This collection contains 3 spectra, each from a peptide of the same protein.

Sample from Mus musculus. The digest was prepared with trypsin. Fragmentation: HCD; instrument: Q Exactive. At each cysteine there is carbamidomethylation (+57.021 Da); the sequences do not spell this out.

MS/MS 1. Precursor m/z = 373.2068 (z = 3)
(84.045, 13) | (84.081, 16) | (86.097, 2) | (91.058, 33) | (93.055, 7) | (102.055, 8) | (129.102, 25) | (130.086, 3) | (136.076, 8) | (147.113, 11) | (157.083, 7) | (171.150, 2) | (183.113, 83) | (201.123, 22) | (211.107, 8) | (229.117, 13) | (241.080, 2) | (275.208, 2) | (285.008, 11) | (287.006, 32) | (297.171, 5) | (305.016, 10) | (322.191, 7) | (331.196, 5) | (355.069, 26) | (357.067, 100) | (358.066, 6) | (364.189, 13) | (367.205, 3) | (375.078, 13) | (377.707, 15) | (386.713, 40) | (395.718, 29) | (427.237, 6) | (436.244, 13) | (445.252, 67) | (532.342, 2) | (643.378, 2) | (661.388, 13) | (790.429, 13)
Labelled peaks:
| m/z | ion |
|---|---|
| 147.113 | y(1) |
| 275.208 | y(2) |
| 532.342 | y(4) |
| 661.388 | y(5) |
| 331.196 | y(5)(2+) |
| 790.429 | y(6) |
| 395.718 | y(6)(2+) |
| 445.252 | y(7)(2+) |
| 297.171 | y(7)(3+) |
| 229.117 | b(2) |
| 129.102 | y(1)-H2O |
| 130.086 | y(1)-NH3 |
| 643.378 | y(5)-H2O |
| 322.191 | y(5)-H2O(2+) |
| 386.713 | y(6)-H2O(2+) |
| 436.244 | y(7)-H2O(2+) |
| 211.107 | b(2)-H2O |
| 102.055 | a(1) |
| 201.123 | a(2) |
| 367.205 | parent-H2O(3+) |
| 84.045 | imm E-H2O |
| 84.081 | imm K-NH3 |
Proposed peptides: {"EVVEEEKKK": "high, 99%"}

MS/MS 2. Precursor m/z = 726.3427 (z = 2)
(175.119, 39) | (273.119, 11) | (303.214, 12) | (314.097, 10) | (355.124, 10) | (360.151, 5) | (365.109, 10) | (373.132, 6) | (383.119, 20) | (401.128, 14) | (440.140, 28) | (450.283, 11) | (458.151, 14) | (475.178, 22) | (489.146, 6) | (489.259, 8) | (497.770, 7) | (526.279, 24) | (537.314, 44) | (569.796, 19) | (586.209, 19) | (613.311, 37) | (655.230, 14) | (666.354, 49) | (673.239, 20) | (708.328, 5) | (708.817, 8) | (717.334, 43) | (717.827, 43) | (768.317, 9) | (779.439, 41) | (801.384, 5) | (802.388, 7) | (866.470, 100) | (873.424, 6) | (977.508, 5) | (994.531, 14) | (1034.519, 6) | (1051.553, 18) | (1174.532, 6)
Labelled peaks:
| m/z | ion |
|---|---|
| 175.119 | y(1) |
| 303.214 | y(2) |
| 450.283 | y(3) |
| 537.314 | y(4) |
| 666.354 | y(5) |
| 779.439 | y(6) |
| 866.470 | y(7) |
| 994.531 | y(8) |
| 497.770 | y(8)(2+) |
| 1051.553 | y(9) |
| 526.279 | y(9)(2+) |
| 569.796 | y(10)(2+) |
| 613.311 | y(11)(2+) |
| 314.097 | b(3) |
| 401.128 | b(4) |
| 458.151 | b(5) |
| 586.209 | b(6) |
| 673.239 | b(7) |
| 977.508 | y(8)-NH3 |
| 489.259 | y(8)-NH3(2+) |
| 1034.519 | y(9)-NH3 |
| 383.119 | b(4)-H2O |
| 440.140 | b(5)-H2O |
| 655.230 | b(7)-H2O |
| 768.317 | b(8)-H2O |
| 373.132 | a(4) |
| 717.334 | parent-H2O(2+) |
| 717.827 | parent-NH3(2+) |
| 273.119 | internal SGQ |
| 360.151 | internal SSGQ |
Proposed peptides: {"[Gln->pyro-Glu]-QDSSGQSLESFKR": "high, 99%"}

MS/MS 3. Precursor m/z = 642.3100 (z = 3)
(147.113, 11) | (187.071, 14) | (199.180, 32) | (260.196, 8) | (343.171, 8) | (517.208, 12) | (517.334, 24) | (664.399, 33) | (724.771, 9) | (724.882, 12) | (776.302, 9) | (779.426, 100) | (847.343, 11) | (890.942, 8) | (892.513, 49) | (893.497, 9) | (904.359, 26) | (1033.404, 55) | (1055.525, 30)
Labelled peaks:
| m/z | ion |
|---|---|
| 147.113 | y(1) |
| 260.196 | y(2) |
| 517.334 | y(5) |
| 664.399 | y(6) |
| 779.426 | y(7) |
| 892.513 | y(8) |
| 890.942 | y(17)(2+) |
| 776.302 | b(8) |
| 847.343 | b(9) |
| 904.359 | b(10) |
| 1033.404 | b(11) |
| 517.208 | b(11)(2+) |
| 187.071 | internal DA |
Proposed peptides: {"SGDGKSEDAGELDFSGLLK": "high, 99%"}

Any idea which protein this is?
Myosin-binding protein C, fast-type (Mybpc2, Q5XKE0).

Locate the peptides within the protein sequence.
QDSSGQSLESFKR (154-166), SGDGKSEDAGELDFSGLLK (167-185), EVVEEEKKK (188-196).

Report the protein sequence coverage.
The coverage comes to 41 of 1136 residues, or 4%.